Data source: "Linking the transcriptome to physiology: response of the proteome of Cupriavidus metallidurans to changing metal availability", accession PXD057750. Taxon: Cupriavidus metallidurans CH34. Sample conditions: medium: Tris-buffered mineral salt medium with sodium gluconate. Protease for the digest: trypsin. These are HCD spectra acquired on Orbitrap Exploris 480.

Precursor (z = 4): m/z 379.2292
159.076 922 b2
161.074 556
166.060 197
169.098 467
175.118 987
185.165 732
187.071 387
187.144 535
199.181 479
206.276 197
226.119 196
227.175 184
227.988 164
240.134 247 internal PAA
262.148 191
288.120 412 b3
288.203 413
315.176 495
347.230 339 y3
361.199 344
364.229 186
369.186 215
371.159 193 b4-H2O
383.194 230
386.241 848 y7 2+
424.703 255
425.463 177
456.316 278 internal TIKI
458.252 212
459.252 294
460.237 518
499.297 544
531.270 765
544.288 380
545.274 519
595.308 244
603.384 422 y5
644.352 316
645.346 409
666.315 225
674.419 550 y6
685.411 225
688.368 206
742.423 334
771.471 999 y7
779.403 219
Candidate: TGETIKIPAAK[Carbamidomethyl]TVK 0.40
Precursor neutral mass: 1512.888 Da